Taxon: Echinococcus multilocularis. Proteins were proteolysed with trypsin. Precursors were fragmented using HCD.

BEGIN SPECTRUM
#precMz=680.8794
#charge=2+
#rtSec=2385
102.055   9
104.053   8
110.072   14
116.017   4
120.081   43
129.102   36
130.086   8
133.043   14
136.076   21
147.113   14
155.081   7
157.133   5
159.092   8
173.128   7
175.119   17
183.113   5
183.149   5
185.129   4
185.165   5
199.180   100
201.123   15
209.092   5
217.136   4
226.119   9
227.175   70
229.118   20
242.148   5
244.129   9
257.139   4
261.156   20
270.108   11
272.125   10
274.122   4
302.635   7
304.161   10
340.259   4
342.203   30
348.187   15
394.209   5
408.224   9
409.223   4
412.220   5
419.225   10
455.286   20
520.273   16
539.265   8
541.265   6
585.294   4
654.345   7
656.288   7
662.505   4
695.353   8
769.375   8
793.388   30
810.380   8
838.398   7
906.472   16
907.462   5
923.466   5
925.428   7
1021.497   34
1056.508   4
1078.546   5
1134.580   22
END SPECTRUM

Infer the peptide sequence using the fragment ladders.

Precursor m/z 680.8794 at 2+ works out to 1359.744 Da neutral mass.

Take water plus a proton (19.018) as the start and read the y series from the C-terminus:
y1 147.113: +128.095 = K
y2 261.156: +114.043 = N
y3 348.187: +87.031 = S
y4 419.225: +71.038 = A
y5 520.273: +101.048 = T
y7 793.388: +273.115 = a gap consistent with C(+57.02) + L/I, or S + W
y8 906.472: +113.084 = L/I
y9 1021.497: +115.025 = D
y10 1134.580: +113.083 = L/I
From the last y ion up to MH+: 226.17 = maybe L/I + L/I

For the b series, read from the N-terminus and start from a proton (1.007):
b2 227.175: +226.168 = maybe L/I + L/I
b3 340.259: +113.084 = L/I
b4 455.286: +115.027 = D

Sequence with mass gaps: (226.168 Da)LDL(273.115 Da)TASNK. L is written for L/I.

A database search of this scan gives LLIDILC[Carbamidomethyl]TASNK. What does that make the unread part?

LL accounts for the 226.168 gap (calc. 226.168).
LC[Carbamidomethyl] accounts for the 273.115 gap (calc. 273.115).
Calculated mass 1359.743 Da; observed 1359.744 Da.

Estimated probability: 99%
Annotated peaks: a2 199.18, b2 227.18, y1-H2O 129.10, y9 1021.50, y7 793.39, internal LID 342.20, y10 1134.58, y2 261.16, b4 455.29, internal ID 229.12, y5 520.27, y8 906.47, internal ID-CO 201.12, y3 348.19, immonium C(cam) 133.04, y1 147.11, y4 419.23, y2-NH3 244.13, y1-NH3 130.09, b3 340.26, internal LC[Carbamidomethyl] 274.12